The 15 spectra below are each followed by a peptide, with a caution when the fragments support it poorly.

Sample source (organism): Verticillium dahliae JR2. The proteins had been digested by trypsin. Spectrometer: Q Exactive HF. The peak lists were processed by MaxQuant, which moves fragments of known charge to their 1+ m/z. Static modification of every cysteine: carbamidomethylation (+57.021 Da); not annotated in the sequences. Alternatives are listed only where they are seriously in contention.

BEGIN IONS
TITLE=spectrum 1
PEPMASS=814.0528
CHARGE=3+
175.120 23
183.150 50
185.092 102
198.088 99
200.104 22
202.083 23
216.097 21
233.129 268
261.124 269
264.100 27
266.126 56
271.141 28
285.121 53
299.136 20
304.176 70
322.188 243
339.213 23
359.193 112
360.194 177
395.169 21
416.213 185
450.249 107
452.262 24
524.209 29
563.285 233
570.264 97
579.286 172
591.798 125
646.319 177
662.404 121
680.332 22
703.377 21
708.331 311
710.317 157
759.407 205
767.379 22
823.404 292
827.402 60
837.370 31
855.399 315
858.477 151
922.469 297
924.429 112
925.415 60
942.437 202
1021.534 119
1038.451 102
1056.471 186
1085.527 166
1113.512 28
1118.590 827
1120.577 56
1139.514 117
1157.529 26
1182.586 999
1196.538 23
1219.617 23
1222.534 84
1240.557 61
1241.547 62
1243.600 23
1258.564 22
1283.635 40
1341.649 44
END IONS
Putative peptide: ALHQEEFSNTTPYVIM(ox)FGPDK
Estimated confidence: very strong
Modified residues: oxidation on M16
Cleavages seen: 16 of 20
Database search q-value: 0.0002
Order not shown by the fragments: A1-H3, P19-K21
Fragment matches:
198.088,int(NT-H2O)
202.083,int(SN)
216.097,int(NT)
233.129,int(PY-CO)
261.124,int(PY)
266.126,int(HQ)
304.176,b3-H2O
322.188,b3
359.193,y3
360.194,int(PYV)
395.169,int(HQE)
416.213,y4
450.249,b4
524.209,int(HQEE)
563.285,y5
570.264,b10-H2O++
579.286,b5
591.798,y10++
646.319,y6-CH4SO
680.332,a6
708.331,b6
710.317,y6
759.407,y7-CH4SO
767.379,int(PYVIM(ox)F)
823.404,y7
827.402,a7
855.399,b7
858.477,y8-CH4SO
922.469,y8
924.429,b8-H2O
925.415,b8-NH3
942.437,b8
1021.534,y9-CH4SO
1038.451,b9-H2O
1056.471,b9
1085.527,y9
1118.590,y10-CH4SO
1139.514,b10-H2O
1157.529,b10
1182.586,y10
1240.557,b11-H2O
1241.547,b11-NH3
1258.564,b11
1283.635,y11

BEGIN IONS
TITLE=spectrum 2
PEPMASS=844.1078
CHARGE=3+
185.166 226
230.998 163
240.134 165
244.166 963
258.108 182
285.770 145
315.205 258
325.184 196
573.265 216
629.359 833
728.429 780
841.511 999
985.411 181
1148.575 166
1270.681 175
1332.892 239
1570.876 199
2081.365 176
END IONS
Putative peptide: DSTPAAAFDIGTIDSNILVGGSIAPK
Estimated confidence: weak
Fragment matches:
240.134,int(PAA)
244.166,y2
315.205,y3
573.265,int(PAAAFD)
629.359,y7
728.429,y8
841.511,y9
1270.681,y13

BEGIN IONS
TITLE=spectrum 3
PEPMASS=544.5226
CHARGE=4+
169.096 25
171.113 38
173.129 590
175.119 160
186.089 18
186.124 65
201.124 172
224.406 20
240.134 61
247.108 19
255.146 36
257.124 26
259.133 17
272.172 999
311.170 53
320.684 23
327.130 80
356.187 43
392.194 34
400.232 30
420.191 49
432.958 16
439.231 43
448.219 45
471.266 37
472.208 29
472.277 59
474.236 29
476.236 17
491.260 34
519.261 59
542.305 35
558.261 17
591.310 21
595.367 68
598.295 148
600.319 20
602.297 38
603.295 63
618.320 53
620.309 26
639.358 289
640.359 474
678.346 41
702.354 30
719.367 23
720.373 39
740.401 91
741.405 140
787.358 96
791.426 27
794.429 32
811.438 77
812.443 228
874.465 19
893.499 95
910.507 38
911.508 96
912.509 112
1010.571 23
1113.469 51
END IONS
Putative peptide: YKESLGLGGGGKDLSDPNDPR
Estimated confidence: strong
Modified residues: none
Cleavages seen: 5 of 20
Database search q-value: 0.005
Order not shown by the fragments: Y1-G6, G8-D16, P17-D19
Fragment matches:
175.119,y1
255.146,y2-NH3
272.172,y2
327.130,int(DPN)
448.219,y8-H2O++
598.295,y5
678.346,b6
791.426,b7

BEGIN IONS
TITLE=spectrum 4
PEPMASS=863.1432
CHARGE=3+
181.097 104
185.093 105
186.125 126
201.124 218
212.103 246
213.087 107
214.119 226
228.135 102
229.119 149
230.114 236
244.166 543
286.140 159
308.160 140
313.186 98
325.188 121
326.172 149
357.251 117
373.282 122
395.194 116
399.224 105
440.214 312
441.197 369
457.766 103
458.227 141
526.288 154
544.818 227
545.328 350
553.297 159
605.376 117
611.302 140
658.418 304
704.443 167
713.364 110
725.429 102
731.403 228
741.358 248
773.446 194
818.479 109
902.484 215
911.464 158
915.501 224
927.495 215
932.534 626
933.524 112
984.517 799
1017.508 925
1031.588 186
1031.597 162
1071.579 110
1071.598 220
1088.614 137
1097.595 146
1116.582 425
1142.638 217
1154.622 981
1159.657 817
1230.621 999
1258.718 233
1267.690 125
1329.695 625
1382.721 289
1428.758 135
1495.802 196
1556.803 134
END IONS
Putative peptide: QIIHLVNNVGAVVNVDEDIGDLLK
Estimated confidence: very strong
Modified residues: none
Cleavages seen: 16 of 23
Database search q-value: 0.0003
Order not shown by the fragments: Q1-L5, G20-D21, L22-K24
Fragment matches:
186.125,int(VN-CO)
201.124,int(DI-CO)
214.119,int(VN)
228.135,int(VGA)
229.119,int(DI)
286.140,int(DIG)
313.186,int(VVN)
373.282,y3
399.224,int(IGDL)
457.766,b8-H2O++
544.818,b10++
545.328,y5
605.376,b5
658.418,y6
704.443,b6
773.446,y7
818.479,b7
902.484,y8
915.501,b8-NH3
932.534,b8
1017.508,y9
1031.597,b9
1071.598,b10-NH3
1088.614,b10
1116.582,y10
1142.638,b11-NH3
1159.657,b11
1230.621,y11
1258.718,b12
1329.695,y12
1428.758,y13
1556.803,y15

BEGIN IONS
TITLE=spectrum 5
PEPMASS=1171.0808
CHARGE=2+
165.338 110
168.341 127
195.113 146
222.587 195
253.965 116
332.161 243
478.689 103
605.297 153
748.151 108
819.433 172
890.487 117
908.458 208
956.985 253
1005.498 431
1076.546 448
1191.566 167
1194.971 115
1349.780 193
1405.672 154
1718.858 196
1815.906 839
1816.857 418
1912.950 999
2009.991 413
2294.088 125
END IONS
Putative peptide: (ac)-AAFPPPPTDTIDWANVGFQVR
Estimated confidence: strong
Modified residues: acetylation on the N-terminus
Cleavages seen: 7 of 20
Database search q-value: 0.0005
Protein: Branched-chain-amino-acid aminotransferase (BJF96_g6365, A0A444RRT8)
Order not shown by the fragments: A1-F3, P7-D12, N15-R21
Fragment matches:
195.113,int(PP)
332.161,b3
605.297,b6-H2O
819.433,y7
890.487,y8
908.458,y16++
956.985,y17++
1005.498,y18++
1076.546,y9
1718.858,y15
1815.906,y16
1912.950,y17
2009.991,y18

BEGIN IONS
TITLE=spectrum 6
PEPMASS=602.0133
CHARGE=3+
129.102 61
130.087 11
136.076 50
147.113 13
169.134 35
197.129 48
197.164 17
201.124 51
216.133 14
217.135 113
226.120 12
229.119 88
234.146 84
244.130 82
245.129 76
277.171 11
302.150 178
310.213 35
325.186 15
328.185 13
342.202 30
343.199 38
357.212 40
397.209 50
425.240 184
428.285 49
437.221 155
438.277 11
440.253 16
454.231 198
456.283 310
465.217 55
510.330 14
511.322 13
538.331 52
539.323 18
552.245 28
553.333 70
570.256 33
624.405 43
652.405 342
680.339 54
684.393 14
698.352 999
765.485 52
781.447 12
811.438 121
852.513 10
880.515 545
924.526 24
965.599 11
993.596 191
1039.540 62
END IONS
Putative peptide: KDVIPVIDLLPFGYSK
Estimated confidence: very strong
Modified residues: none
Cleavages seen: 13 of 15
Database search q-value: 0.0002
Protein: Large ribosomal subunit protein uL15 (BJF96_g8253, A0A2J8FAG5)
Order not shown by the fragments: K1-D2, P11-F12
Fragment matches:
129.102,y1-H2O
130.087,y1-NH3
136.076,immonium Y
147.113,y1
169.134,int(PV-CO)
197.129,int(PV)
201.124,int(ID-CO)
216.133,a2
217.135,int(PF-CO)
226.120,b2-H2O
229.119,int(ID)
234.146,y2
244.130,b2
245.129,int(PF)
277.171,b5++
302.150,int(PFG)
310.213,int(VIP)
325.186,b3-H2O
328.185,int(DVI)
342.202,int(IDL)
343.199,b3
397.209,y3
425.240,int(DVIP)
428.285,a4
438.277,b4-H2O
454.231,y4
456.283,b4
465.217,int(PFGY)
552.245,int(PFGYS)
553.333,b5
624.405,a6
652.405,b6
680.339,y6-H2O
698.352,y6
765.485,b7
811.438,y7
880.515,b8
924.526,y8
965.599,a9
993.596,b9
1039.540,y9

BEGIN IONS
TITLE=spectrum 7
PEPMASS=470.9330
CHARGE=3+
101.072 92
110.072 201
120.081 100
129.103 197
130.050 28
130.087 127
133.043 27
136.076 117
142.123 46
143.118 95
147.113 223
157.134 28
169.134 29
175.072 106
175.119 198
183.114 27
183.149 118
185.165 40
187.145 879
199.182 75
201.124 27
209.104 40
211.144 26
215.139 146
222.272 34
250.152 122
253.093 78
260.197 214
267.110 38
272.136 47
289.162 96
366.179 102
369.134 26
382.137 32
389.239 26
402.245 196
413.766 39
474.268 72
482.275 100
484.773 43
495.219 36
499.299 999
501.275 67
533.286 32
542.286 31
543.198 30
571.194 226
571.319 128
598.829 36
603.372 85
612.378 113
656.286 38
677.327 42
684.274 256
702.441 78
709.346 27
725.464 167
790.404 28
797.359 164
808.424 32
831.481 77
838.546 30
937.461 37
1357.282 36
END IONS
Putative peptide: TLIDHEVTIELK
Estimated confidence: very strong
Modified residues: none
Cleavages seen: 9 of 11
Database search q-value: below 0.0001
Protein: LSM complex subunit LSm2 (BJF96_g2137, A0A2J8FDN4)
Order not shown by the fragments: T1-L2, T8-I9
Fragment matches:
110.072,immonium H
129.103,y1-H2O
130.087,y1-NH3
147.113,y1
187.145,a2
215.139,b2
260.197,y2
366.179,int(IDH)
382.137,int(DHE)
389.239,y3
484.773,y8++
495.219,int(IDHE)
533.286,y9-H2O++
542.286,y9++
598.829,y10++
603.372,y5
702.441,y6
709.346,b6
790.404,b7-H2O
808.424,b7
831.481,y7

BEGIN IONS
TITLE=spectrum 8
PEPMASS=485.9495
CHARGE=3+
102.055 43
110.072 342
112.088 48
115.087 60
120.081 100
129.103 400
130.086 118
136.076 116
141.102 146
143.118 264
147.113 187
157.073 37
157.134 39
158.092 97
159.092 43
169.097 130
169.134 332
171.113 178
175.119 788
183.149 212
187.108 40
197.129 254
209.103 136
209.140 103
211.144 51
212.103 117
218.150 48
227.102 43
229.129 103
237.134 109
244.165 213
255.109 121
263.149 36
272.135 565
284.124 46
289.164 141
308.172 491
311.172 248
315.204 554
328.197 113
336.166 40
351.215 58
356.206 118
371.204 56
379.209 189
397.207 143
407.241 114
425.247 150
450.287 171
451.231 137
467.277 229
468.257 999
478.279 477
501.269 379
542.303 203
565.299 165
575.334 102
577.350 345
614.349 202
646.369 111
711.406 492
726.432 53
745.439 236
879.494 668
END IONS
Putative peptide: VAVAHVPAPIGEPAK
Estimated confidence: very strong
Modified residues: none
Cleavages seen: 9 of 14
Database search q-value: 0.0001
Protein: Mitochondrial DNA replication protein YHM2 (BJF96_g5018, A0A2J8E547)
Order not shown by the fragments: V1-A2, V3-H5, P7-A8, G11-E12
Fragment matches:
102.055,immonium E
110.072,immonium H
129.103,y1-H2O
130.086,y1-NH3
143.118,a2
147.113,y1
171.113,b2
218.150,y2
284.124,int(GEP)
308.172,int(VAH)
315.204,y3
356.206,y7++
379.209,int(AVAH)
397.207,int(PIGE)
407.241,int(VAHV)
478.279,b5
501.269,y5
565.299,int(PAPIGE)
577.350,b6
614.349,y6
646.369,b14-H2O++
711.406,y7
745.439,b8
879.494,y9

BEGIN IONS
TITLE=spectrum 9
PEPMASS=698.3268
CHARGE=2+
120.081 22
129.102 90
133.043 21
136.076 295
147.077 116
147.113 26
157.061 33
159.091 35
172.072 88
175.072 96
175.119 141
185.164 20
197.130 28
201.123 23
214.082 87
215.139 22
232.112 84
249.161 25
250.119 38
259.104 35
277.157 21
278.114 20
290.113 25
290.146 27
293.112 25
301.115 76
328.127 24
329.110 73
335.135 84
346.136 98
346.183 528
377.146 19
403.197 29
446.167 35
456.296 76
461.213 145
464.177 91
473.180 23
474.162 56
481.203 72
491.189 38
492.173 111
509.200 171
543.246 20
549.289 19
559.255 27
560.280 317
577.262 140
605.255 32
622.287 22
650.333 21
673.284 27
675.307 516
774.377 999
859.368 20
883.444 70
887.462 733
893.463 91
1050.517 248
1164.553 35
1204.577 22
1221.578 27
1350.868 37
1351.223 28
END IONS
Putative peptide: SSGNYIVDVDGNR
Estimated confidence: very strong
Modified residues: none
Cleavages seen: 10 of 12
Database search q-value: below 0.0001
Protein: 4-aminobutyrate aminotransferase (BJF96_g9582, A0A2J8CPC2)
Order not shown by the fragments: G11-N12
Fragment matches:
136.076,immonium Y
147.077,a2
157.061,b2-H2O
172.072,int(GN)
175.072,b2
175.119,y1
214.082,b3-H2O
249.161,int(YI-CO)
250.119,int(NY-CO)
259.104,int(SGN)
277.157,int(YI)
278.114,int(NY)
328.127,b4-H2O
329.110,b4-NH3
335.135,int(GNY)
346.136,b4
346.183,y3
461.213,y4
481.203,a5
491.189,b5-H2O
492.173,b5-NH3
509.200,b5
543.246,y5-NH3
560.280,y5
605.255,b6-NH3
622.287,b6
675.307,y6
774.377,y7
887.462,y8
1050.517,y9
1164.553,y10
1204.577,y11-NH3
1221.578,y11

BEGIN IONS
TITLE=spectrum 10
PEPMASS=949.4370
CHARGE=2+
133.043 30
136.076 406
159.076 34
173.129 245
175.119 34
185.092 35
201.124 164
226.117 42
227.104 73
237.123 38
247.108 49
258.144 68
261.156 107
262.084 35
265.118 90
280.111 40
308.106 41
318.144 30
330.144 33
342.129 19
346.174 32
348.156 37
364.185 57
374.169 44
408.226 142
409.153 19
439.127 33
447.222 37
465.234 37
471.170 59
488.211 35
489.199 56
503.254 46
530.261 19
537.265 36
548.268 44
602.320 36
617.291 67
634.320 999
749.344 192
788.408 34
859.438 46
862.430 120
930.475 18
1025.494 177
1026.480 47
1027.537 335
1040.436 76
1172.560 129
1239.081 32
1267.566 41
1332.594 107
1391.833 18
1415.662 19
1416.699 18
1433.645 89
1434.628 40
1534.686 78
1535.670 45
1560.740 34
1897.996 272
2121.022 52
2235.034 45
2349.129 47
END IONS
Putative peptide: SLYTTCFYIDPEFNK
Estimated confidence: very strong
Modified residues: only the fixed ones
Cleavages seen: 12 of 14
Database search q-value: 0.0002
Protein: Eukaryotic translation initiation factor 3 subunit A (TIF32, A0A2J8DT56)
Order not shown by the fragments: S1-L2, N14-K15
Fragment matches:
133.043,immonium C(cam)
136.076,immonium Y
173.129,a2
201.124,b2
227.104,int(PE)
237.123,int(YT-CO)
247.108,int(YT-H2O)
261.156,y2
262.084,int(TC)
265.118,int(YT)
280.111,int(CF-CO)
308.106,int(CF)
342.129,int(DPE)
346.174,b3-H2O
364.185,b3
374.169,int(PEF)
408.226,y3
409.153,int(TCF)
447.222,b4-H2O
465.234,b4
471.170,int(CFY)
488.211,int(PEFN)
489.199,int(DPEF)
537.265,y4
548.268,b5-H2O
617.291,y5-NH3
634.320,y5
749.344,y6
862.430,y7
1025.494,y8
1172.560,y9
1332.594,y10
1433.645,y11
1534.686,y12

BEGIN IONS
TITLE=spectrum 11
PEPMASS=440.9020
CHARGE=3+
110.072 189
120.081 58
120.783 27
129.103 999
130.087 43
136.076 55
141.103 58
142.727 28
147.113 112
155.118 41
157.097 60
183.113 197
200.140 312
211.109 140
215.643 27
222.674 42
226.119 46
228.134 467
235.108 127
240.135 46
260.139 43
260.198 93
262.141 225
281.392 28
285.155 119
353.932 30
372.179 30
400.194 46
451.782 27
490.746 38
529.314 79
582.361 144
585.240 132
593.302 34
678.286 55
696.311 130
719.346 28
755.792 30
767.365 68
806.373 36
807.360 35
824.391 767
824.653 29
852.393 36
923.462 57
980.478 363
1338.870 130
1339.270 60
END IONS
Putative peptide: INLGVGAYRDDK
Estimated confidence: very strong
Modified residues: none
Cleavages seen: 7 of 11
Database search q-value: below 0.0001
Order not shown by the fragments: I1-N2, A7-D10
Fragment matches:
129.103,y1-H2O
130.087,y1-NH3
136.076,immonium Y
147.113,y1
157.097,int(GV)
200.140,a2
211.109,b2-NH3
228.134,b2
235.108,int(AY)
262.141,y2
285.155,int(NLG)
490.746,y9++
767.365,y6
806.373,y7-H2O
807.360,y7-NH3
824.391,y7
923.462,y8
980.478,y9

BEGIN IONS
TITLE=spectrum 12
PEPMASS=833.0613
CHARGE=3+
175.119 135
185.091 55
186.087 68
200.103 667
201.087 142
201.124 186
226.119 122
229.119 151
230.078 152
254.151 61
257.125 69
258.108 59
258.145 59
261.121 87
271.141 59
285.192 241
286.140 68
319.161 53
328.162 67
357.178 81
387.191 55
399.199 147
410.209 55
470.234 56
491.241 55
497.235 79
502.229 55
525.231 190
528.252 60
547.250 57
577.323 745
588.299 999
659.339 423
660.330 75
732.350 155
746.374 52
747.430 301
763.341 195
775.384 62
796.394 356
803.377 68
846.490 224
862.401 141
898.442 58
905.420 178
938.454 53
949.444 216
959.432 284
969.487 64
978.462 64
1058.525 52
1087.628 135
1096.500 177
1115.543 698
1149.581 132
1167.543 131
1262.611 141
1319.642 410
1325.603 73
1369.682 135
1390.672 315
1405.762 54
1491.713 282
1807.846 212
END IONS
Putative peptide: AAGLDNFSTETAGFGVYHAPSQEK
Estimated confidence: very strong
Modified residues: none
Cleavages seen: 12 of 23
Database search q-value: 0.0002
Order not shown by the fragments: A1-G3, L4-N6, F7-E10, V16-Y17, S21-K24
Fragment matches:
185.091,int(PS)
200.103,b3
201.124,int(LD-CO)
229.119,int(LD)
230.078,int(DN)
258.108,int(QE)
258.145,y2-H2O
286.140,y5-NH3++
357.178,int(AGLD)
387.191,y3-NH3
410.209,b5-H2O
491.241,y4
525.231,b6-NH3
588.299,y5
659.339,y6
660.330,y12++
746.374,y14++
796.394,y7
978.462,y18++
1058.525,y9
1115.543,y10
1262.611,y11
1319.642,y12
1390.672,y13
1491.713,y14

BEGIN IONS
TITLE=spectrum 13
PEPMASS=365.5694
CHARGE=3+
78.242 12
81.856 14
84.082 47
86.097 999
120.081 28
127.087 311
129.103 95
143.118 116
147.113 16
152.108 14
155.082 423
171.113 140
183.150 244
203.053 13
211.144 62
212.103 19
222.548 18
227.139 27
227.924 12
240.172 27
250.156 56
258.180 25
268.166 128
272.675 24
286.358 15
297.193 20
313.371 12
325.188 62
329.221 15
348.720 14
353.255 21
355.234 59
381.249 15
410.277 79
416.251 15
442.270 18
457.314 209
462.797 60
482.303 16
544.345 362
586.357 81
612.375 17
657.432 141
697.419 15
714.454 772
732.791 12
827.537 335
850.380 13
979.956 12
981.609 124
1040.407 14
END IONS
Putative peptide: VKKSTLPPPK
Estimated confidence: strong
Modified residues: none
Cleavages seen: 4 of 9
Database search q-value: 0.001
Order not shown by the fragments: V1-T5
Fragment matches:
84.082,immonium K-NH3
86.097,immonium L/I
129.103,y1-H2O
147.113,y1
171.113,y3++
211.144,b2-NH3
227.139,y2-NH3
272.675,b5++
329.221,b6++
544.345,b5
657.432,b6

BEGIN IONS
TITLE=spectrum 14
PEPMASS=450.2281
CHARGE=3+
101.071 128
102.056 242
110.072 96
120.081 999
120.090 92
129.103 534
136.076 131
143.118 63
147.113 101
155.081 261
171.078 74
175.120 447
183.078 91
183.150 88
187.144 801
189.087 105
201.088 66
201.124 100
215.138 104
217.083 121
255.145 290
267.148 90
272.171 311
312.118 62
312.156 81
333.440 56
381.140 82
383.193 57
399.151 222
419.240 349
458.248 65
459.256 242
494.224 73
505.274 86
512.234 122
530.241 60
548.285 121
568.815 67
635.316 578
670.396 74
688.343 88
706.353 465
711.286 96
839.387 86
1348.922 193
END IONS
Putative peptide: EAESIIASEFPR
Estimated confidence: very strong
Modified residues: none
Cleavages seen: 8 of 11
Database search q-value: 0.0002
Protein: NAD-dependent epimerase/dehydratase domain-containing protein (BJF96_g9136, A0A2J8DWX4)
Order not shown by the fragments: E1-A2, E3-I5
Fragment matches:
102.056,a1
120.081,immonium F
175.120,y1
183.078,b2-H2O
189.087,int(ES-CO)
201.088,b2
201.124,int(SI)
217.083,int(ES)
255.145,y2-NH3
272.171,y2
312.118,b3-H2O
399.151,b4-H2O
419.240,y3
458.248,y8-NH3++
512.234,b5-H2O
530.241,b5
548.285,y4
635.316,y5
688.343,y6-H2O
706.353,y6

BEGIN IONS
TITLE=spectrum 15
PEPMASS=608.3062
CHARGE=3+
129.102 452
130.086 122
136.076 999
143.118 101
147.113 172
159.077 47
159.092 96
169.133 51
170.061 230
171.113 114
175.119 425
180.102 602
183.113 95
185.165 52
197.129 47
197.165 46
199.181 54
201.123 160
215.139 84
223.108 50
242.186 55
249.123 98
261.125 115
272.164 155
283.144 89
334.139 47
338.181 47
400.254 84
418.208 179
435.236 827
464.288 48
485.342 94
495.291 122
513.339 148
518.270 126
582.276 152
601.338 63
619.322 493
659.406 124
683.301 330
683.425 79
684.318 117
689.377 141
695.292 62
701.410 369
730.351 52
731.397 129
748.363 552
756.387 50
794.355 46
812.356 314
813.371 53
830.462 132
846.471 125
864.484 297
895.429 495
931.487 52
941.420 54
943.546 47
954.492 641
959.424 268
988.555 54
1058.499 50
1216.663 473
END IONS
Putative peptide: KISAISTYFETM(ox)PYR
Estimated confidence: very strong
Modified residues: oxidation on M12
Cleavages seen: 10 of 14
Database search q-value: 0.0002
Protein: Serine hydroxymethyltransferase (BJF96_g4155, A0A2J8F664)
Order not shown by the fragments: K1-I2, S3-A4, S6-T7, E10-T11
Fragment matches:
136.076,immonium Y
175.119,y1
242.186,b2
338.181,y2
400.254,b4
418.208,y3-NH3
435.236,y3
485.342,a5
513.339,b5
518.270,y4-CH4SO
582.276,y4
619.322,y5-CH4SO
701.410,b7
748.363,y6-CH4SO
794.355,y6-H2O
812.356,y6
846.471,b8-H2O
864.484,b8
895.429,y7-CH4SO
941.420,y7-H2O
959.424,y7
1058.499,y8-CH4SO